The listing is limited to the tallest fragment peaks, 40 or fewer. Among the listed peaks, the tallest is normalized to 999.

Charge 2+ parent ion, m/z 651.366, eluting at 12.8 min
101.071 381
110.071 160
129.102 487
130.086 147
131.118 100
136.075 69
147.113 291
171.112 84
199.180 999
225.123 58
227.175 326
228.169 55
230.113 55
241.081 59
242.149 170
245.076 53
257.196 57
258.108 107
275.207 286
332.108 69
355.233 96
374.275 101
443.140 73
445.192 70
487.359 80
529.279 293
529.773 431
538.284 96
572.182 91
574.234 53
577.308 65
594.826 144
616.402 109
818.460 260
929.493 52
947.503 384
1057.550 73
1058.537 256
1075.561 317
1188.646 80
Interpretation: ILQESDELVKK
Conf.: very strong, 99%
Modified residues: none
Calculated mass: 1300.7238 Da
Intensity explained: 89%
Bond coverage: 9 of 10
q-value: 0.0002
Protein match: 8-amino-7-oxononanoate synthase (COPRO5265_1289, B5Y9Z4)
Protein's organism: Coprothermobacter proteolyticus
Neutral mass: 1300.717 Da
Order not fixed by the main ion series: S5-D6
Explained peaks:
ion	m/z
imm(Q)	101.071
y1-H2O	129.102
y1-NH3	130.086
y1	147.113
a2	199.180
b2	227.175
internal VK	228.169
internal QE-CO	230.113
internal LQ	242.149
internal DE	245.076
y2-H2O	257.196
internal QE	258.108
y2	275.207
internal ESD	332.108
b3	355.233
y3	374.275
internal SDEL	445.192
y4	487.359
y9-H2O²⁺	529.279
y9-NH3²⁺	529.773
y9²⁺	538.284
y10²⁺	594.826
y5	616.402
y7	818.460
y8-H2O	929.493
y8	947.503
y9-H2O	1057.550
y9-NH3	1058.537
y9	1075.561
y10	1188.646

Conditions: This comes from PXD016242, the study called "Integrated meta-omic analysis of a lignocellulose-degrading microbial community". Sample details: organism: SEM1b microbial consortium (Ruminiclostridium thermocellum, Coprothermobacter proteolyticus, Methanothermobacter thermautotrophicus and others); material: cells from culture; medium: spruce cellulose medium; time: 13 h. The digestion used trypsin. Instrument = Q Exactive; fragmentation = HCD.